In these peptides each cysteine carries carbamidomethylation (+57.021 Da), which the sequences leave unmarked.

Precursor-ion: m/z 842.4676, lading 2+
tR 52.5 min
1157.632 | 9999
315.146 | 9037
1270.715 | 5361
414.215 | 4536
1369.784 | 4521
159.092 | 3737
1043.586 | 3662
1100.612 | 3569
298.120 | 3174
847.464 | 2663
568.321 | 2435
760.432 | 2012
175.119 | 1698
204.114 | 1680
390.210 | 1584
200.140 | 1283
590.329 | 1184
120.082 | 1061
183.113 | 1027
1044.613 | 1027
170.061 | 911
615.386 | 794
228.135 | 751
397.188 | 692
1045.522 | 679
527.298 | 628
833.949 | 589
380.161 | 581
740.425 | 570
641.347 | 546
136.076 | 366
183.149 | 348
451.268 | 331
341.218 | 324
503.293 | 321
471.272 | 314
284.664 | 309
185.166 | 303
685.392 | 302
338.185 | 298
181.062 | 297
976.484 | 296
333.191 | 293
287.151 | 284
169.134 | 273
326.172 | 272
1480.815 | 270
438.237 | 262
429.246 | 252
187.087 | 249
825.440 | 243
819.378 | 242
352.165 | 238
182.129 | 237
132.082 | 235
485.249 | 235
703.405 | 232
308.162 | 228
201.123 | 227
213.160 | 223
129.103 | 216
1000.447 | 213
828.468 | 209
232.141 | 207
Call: WQVLGGPVSGLSIGTGR
Reliability: 0.99
PTMs: none; Monoisotopic mass: 1682.9104 Da
Labelled peaks:
| m/z | ion |
|---|---|
| 175.119 | y1 |
| 232.141 | y2 |
| 333.191 | y3 |
| 390.210 | y4 |
| 503.293 | y5 |
| 590.329 | y6 |
| 703.405 | y7 |
| 760.432 | y8 |
| 847.464 | y9 |
| 1043.586 | y11 |
| 1100.612 | y12 |
| 1157.632 | y13 |
| 1270.715 | y14 |
| 1369.784 | y15 |
| 685.392 | y15 2+ |
| 315.146 | b2 |
| 414.215 | b3 |
| 527.298 | b4 |
| 641.347 | b6 |
| 1480.815 | y16-NH3 |
| 740.425 | y16-H2O 2+ |
| 298.120 | b2-NH3 |
| 397.188 | b3-NH3 |
| 287.151 | a2 |
| 833.949 | prec-NH3 2+ |
| 183.113 | internal-LS-H2O |
| 185.166 | internal-VL-CO |
| 200.140 | internal-QV-CO |
| 201.123 | internal-LS |
| 213.160 | internal-VL |
| 228.135 | internal-QV |
| 341.218 | internal-QVL |
| 159.092 | imm W |

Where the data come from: This sample is of Homo sapiens origin. Fragmentation = HCD.